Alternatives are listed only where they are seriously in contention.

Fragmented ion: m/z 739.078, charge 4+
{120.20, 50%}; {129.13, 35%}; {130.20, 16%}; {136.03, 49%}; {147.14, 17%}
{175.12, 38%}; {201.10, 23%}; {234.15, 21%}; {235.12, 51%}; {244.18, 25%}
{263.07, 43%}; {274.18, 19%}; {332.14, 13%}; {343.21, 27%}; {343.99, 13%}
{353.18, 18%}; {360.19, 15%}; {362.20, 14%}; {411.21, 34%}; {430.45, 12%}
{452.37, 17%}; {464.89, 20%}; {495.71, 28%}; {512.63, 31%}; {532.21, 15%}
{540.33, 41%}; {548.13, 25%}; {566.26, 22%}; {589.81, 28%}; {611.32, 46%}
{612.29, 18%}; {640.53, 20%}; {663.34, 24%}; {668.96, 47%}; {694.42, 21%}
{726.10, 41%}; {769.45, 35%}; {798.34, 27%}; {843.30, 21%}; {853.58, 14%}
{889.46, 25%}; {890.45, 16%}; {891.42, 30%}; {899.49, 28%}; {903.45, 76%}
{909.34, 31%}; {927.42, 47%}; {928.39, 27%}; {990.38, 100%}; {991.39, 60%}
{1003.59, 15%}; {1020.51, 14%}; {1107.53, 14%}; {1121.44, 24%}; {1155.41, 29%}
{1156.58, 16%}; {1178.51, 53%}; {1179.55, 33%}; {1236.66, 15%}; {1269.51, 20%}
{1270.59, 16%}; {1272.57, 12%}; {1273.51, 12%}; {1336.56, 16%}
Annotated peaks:
* 175.12 = y1+
* 274.18 = y2+
* 411.21 = y3+
* 540.33 = y4+
* 611.32 = y5+
* 903.45 = y7+
* 452.37 = y7++
* 990.38 = y8+
* 495.71 = y8++
* 1121.44 = y9+
* 1178.51 = y10+
* 589.81 = y10++
* 640.53 = y11++
* 1336.56 = y12+
* 668.96 = y12++
* 726.10 = y13++
* 769.45 = y14++
* 843.30 = y15++
* 263.07 = b2+
* 362.20 = b3+
* 798.34 = b7+
* 927.42 = b8+
* 512.63 = b9++
* 1155.41 = b10+
* 1269.51 = b11+
* 1107.53 = b20++
* 235.12 = a2+
* 120.20 = imm F
* 136.03 = imm Y
* 612.29 = y5+ iso1
* 928.39 = b8+ iso1
* 991.39 = y8+ iso1
* 1156.58 = b10+ iso1
* 1270.59 = b11+ iso1
Suggested sequence: FDVPHTTEPMNFSNGTGMSYEAEHVR, near certain, 99%
Formula: C127H185N35O43S2 | Calculated monoisotopic mass: 2952.2807 Da | Matched intensity: 66% | Bonds covered: 21 of 25 | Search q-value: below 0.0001 | Species: Xenopus laevis | Precursor neutral mass: 2952.283 Da | Residues the ladder does not order: F1-D2, P4-T7

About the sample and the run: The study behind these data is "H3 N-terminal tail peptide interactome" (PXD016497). The sample was sourced from Xenopus laevis. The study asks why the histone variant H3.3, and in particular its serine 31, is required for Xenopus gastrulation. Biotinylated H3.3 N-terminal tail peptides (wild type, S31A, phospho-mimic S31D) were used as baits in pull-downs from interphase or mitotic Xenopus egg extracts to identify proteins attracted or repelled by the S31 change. Conditions of this sample: material: egg extract; extract: biotinylated H3.3 N-terminal tail peptide pull-down, streptavidin beads. The digest was prepared with trypsin. The instrument in this experiment was Orbitrap Fusion; ions were fragmented by HCD. Expect fragment mass errors of up to 0.5 m/z.